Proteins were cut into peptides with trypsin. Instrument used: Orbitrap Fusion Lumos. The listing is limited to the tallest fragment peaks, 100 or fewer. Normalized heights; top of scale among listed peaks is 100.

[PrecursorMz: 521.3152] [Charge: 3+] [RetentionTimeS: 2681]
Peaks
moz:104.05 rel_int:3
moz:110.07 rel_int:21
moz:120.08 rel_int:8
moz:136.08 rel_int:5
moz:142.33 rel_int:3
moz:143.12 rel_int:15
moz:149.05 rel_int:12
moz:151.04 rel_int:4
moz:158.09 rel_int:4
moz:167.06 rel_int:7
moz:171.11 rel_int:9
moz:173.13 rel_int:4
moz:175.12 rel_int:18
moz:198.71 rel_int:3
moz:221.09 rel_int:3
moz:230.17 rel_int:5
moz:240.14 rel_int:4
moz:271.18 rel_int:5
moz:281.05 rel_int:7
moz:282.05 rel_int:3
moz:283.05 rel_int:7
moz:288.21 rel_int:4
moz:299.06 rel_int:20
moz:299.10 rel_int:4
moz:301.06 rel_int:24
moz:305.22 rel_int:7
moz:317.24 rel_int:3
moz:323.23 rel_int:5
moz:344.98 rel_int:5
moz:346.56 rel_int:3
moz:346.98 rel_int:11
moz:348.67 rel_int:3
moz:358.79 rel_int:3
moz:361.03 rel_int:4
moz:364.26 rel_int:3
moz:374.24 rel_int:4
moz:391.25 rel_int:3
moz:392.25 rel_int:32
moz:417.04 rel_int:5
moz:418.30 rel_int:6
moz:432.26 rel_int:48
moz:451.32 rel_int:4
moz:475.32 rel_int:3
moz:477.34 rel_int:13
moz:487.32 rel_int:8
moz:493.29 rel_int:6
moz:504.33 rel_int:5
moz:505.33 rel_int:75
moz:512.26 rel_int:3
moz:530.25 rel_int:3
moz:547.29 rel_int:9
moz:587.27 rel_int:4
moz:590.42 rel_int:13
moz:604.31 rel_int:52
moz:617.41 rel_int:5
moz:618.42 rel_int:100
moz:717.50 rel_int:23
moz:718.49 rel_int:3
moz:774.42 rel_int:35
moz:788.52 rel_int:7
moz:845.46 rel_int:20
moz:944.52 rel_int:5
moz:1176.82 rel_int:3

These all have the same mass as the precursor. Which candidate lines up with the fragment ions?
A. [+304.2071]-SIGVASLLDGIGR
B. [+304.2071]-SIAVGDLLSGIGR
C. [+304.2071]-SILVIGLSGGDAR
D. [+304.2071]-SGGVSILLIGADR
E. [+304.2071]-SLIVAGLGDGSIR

[+304.2071]-SLIVAGLGDGSIR, choice E. Count the b and y ions that match: 3 for A, 3 for B, 6 for C, 2 for D and 12 for E.

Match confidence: very high, 99%
Marked peaks:
- 143.12: internal VA-CO
- 158.09: y1-NH3
- 171.11: internal VA
- 175.12: y1
- 271.18: y2-NH3
- 288.21: y2
- 305.22: cleaved tag
- 364.26: a1
- 392.25: b1
- 432.26: y4
- 477.34: a2
- 487.32: b2-H2O
- 505.33: b2
- 530.25: y5-NH3
- 547.29: y5
- 587.27: y6-NH3
- 590.42: a3
- 604.31: y6
- 618.42: b3
- 774.42: y8
- 788.52: b5
- 845.46: y9
- 944.52: y10